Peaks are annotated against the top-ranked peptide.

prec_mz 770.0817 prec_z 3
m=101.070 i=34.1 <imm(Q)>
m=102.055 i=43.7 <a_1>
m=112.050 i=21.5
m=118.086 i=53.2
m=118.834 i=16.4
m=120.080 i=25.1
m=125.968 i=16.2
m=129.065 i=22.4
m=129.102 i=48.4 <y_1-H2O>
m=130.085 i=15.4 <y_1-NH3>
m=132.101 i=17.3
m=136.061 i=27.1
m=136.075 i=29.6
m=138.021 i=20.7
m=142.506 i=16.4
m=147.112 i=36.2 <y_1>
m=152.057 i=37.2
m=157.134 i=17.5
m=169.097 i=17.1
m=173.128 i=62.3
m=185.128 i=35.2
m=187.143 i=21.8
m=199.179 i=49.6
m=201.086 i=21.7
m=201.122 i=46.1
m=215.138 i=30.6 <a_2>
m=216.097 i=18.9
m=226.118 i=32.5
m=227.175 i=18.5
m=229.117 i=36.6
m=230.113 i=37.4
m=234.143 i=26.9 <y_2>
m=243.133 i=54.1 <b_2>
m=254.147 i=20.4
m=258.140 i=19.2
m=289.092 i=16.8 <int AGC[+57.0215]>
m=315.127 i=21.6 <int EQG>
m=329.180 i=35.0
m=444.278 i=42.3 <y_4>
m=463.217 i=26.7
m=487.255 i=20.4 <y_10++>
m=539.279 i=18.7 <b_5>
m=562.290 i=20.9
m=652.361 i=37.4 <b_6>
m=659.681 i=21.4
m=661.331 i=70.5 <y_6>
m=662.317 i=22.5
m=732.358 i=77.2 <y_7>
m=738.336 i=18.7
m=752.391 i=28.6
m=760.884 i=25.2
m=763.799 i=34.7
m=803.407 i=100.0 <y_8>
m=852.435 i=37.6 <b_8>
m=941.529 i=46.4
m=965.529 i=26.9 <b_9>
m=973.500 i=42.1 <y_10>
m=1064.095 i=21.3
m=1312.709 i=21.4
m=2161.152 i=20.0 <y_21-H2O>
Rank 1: ELAPQIEAIIEQGIAAGC[+57.0215]PISK, probability 99%
Mods: carbamidomethylation on C18
Theoretical neutral mass: 2307.2144 Da
Intensity explained: 43%
Protein: Pyruvate:ferredoxin (Flavodoxin) oxidoreductase (nifJ, A0A3E4KQ17)
Protein's organism: Bacteroides intestinalis
Order taken from the database: E1-L2, A3-Q5, E7-A8, I10-Q12, G13-I14, G17-C18, P19-I20

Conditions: The digesting enzyme was trypsin. Spectra were recorded on Orbitrap Exploris 480 using HCD fragmentation.